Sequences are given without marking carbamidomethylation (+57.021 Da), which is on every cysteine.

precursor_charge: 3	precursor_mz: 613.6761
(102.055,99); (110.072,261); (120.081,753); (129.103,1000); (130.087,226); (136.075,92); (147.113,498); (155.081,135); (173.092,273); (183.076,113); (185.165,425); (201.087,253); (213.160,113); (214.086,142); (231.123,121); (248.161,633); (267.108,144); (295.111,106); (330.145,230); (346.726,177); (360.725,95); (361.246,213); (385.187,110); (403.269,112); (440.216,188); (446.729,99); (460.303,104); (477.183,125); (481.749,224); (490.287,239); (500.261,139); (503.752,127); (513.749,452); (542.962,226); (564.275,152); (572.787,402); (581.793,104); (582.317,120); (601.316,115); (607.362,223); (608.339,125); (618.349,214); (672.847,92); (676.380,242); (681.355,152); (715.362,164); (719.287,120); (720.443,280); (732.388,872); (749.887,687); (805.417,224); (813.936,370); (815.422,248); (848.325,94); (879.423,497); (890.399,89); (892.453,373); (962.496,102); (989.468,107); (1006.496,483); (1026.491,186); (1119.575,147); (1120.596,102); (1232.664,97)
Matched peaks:
y_1: 147.113
y_5: 676.380
y_6: 805.417
y_7: 892.453
y_7^2: 446.729
y_8: 1006.496
y_8^2: 503.752
y_9: 1119.575
y_10: 1232.664
y_11^2: 681.355
y_12^2: 749.887
y_12^3: 500.261
y_13^2: 813.936
y_13^3: 542.962
b_2: 213.160
b_5: 607.362
b_6: 720.443
b_6^2: 360.725
b_10^2: 582.317
y_1-18: 129.103
y_1-17: 130.087
y_8-17: 989.468
y_11-17^2: 672.847
b_4-18: 460.303
a_2: 185.165
int(HE): 267.108
E immonium: 102.055
H immonium: 110.072
F immonium: 120.081
Sequence: LVKHEIINSEERPFK - firm
Share of listed intensity explained: 51% | Bonds covered: 10 of 14 | Residues the ladder does not order: L1-V2, E11-F14

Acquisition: Conditions of this sample: run type: standard. Frag. method: HCD. These are synthetic peptides, not a digest.